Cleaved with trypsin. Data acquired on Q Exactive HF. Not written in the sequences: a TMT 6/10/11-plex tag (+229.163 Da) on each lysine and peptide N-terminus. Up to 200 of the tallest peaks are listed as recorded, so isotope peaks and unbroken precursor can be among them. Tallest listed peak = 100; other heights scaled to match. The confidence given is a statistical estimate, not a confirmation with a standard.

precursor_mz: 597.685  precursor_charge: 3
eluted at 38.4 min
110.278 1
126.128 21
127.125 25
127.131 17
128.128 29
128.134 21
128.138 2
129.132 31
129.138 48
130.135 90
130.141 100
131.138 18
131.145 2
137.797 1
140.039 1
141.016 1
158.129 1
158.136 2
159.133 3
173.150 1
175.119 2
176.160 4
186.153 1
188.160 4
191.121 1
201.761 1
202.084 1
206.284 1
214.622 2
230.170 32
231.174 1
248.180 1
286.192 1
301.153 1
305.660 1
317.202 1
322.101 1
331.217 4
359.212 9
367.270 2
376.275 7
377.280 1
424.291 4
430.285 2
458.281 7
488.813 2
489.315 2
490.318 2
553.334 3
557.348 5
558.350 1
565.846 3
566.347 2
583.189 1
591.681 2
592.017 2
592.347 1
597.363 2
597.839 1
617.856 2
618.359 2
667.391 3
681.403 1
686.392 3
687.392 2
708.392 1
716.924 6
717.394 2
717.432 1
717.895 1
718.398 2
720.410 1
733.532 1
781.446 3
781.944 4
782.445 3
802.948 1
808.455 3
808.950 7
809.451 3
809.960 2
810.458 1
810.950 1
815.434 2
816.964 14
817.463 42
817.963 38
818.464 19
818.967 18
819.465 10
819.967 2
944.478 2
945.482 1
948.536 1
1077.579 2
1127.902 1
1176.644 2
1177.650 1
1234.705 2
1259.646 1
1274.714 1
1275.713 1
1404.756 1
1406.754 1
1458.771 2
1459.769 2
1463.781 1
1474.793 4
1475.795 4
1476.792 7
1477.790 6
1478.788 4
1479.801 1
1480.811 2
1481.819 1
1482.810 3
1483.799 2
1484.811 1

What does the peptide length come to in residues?
Residue count: 9.

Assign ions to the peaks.
126.13 -> tag reporter, 127.13 -> tag reporter, 127.13 -> tag reporter, 128.13 -> tag reporter, 128.13 -> tag reporter, 128.14 -> tag reporter, 129.13 -> tag reporter, 129.14 -> tag reporter, 130.14 -> tag reporter, 130.14 -> tag reporter, 131.14 -> tag reporter, 131.15 -> tag reporter, 230.17 -> tag ion, 231.17 -> tag ion 13C, 331.22 -> a1, 359.21 -> b1, 367.27 -> y2^2, 376.28 -> y1, 377.28 -> y1 13C, 424.29 -> y3^2, 430.29 -> a2, 458.28 -> b2, 488.81 -> y4^2, 489.32 -> y4^2 13C, 553.33 -> y5^2, 557.35 -> b3, 558.35 -> b3 13C, 591.68 -> precursor-18^3, 592.02 -> precursor-18^3 13C, 592.35 -> precursor-18^3 13C2, 617.86 -> y6^2, 618.36 -> y6^2 13C, 667.39 -> y7^2, 686.39 -> b4, 687.39 -> b4 13C, 708.39 -> b8^2, 716.92 -> y8^2, 717.43 -> y8^2 13C, 733.53 -> y2, 815.43 -> b5, 944.48 -> b6, 945.48 -> b6 13C, 1234.71 -> y6

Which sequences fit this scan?
EVVEEENKK
Confidence: 0.99
Lower-ranked matches: none close

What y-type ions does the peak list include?
y1, y2, y3, y4, y5, y6, y7 and y8.

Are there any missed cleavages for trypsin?
Total missed: 1 (after K8).

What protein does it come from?
Myosin-binding protein C, fast-type (MYBPC2, A0A3Q2KR66), residues 261 to 269.

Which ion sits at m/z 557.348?
At m/z 557.348: b3, corresponding to the first 3 residues (EVV), charge 1+.